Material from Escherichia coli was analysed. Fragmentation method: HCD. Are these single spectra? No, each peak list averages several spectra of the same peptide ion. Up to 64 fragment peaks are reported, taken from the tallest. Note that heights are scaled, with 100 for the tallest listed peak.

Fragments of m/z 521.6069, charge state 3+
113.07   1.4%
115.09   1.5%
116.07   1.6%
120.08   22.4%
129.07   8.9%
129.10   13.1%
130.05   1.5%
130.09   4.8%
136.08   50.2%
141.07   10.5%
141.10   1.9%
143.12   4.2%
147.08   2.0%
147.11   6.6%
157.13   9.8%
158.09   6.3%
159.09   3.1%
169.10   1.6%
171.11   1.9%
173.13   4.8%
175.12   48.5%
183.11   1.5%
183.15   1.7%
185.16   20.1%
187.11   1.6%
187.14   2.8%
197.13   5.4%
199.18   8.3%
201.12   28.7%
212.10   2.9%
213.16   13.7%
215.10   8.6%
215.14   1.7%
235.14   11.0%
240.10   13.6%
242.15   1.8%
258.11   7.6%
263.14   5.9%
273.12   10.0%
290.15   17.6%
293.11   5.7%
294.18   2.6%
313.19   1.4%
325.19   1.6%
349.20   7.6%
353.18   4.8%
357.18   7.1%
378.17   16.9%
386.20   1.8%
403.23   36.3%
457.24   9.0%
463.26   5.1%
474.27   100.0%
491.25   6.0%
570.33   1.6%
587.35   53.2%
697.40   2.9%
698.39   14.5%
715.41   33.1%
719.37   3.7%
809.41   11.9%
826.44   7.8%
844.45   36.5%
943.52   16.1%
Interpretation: EYVDIVEQLAIDR
Confidence in the match: almost certain, 99%
Next best: none found
PTMs: none
Intensity explained: 77%
Backbone bonds with an ion: 9 of 12
Organism: Escherichia coli
Annotated peaks: 136.08 -> Imm-Y, 158.09 -> y(1)-NH3, 175.12 -> y(1), 185.16 -> internal IV-CO, 187.11 -> internal VD-CO, 213.16 -> internal IV, 215.10 -> internal VD, 235.14 -> internal YV-CO, 240.10 -> internal EQ-H2O, 242.15 -> internal QL, 258.11 -> internal EQ, 263.14 -> internal YV, 273.12 -> y(2)-NH3, 290.15 -> y(2), 293.11 -> b(2), 294.18 -> y(5)++, 313.19 -> internal QLA, 349.20 -> y(6)-H2O++, 357.18 -> internal VEQ, 378.17 -> internal YVD, 386.20 -> y(3)-NH3, 403.23 -> y(3), 457.24 -> internal DIVE, 463.26 -> y(8)-H2O++, 474.27 -> y(4), 491.25 -> internal YVDI, 570.33 -> y(5)-NH3, 587.35 -> y(5), 697.40 -> y(6)-H2O, 698.39 -> y(6)-NH3, 715.41 -> y(6), 719.37 -> b(6), 826.44 -> y(7)-H2O, 844.45 -> y(7), 943.52 -> y(8)